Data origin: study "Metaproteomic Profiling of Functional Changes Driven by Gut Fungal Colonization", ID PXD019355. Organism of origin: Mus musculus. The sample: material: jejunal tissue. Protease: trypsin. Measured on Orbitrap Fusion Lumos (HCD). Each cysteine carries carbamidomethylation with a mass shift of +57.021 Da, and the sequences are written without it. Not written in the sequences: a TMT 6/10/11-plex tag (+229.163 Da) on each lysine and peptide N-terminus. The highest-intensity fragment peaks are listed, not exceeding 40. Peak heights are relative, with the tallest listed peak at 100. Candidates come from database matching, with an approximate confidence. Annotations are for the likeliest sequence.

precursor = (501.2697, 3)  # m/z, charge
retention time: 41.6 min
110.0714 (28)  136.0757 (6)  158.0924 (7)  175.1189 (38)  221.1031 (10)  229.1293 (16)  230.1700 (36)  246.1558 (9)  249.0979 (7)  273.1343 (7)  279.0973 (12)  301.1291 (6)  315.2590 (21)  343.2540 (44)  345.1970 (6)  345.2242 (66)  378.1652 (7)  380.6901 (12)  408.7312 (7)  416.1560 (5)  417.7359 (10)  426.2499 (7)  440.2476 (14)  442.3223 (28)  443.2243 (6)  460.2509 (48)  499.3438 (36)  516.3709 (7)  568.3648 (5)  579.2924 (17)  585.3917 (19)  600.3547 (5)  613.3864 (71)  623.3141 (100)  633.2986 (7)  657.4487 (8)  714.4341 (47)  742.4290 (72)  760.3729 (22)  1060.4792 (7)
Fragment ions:
175.1189 → y1
246.1558 → y2
345.2242 → y3
460.2509 → y4
623.3141 → y5
760.3729 → y6
380.6901 → y6^2+
1060.4792 → y9
343.2540 → b1
442.3223 → b2
499.3438 → b3
613.3864 → b4
742.4290 → b5
440.2476 → b6^2+
579.2924 → b8^2+
158.0924 → y1-17
229.1293 → y2-17
443.2243 → y4-17
315.2590 → a1
585.3917 → a4
714.4341 → a5
273.1343 → int HY-28
279.0973 → int YD
301.1291 → int HY
378.1652 → int YDV
416.1560 → int HYD
110.0714 → Imm-H
136.0757 → Imm-Y
230.1700 → intact tag
Leading candidate: IVGNEHYDVAR
Confidence: 99%
Precursor error: -1.0 ppm | Bond coverage: 10 of 10 | Organism: Mus musculus | Neutral mass: 1500.787 Da | Order not fixed by the main ion series: none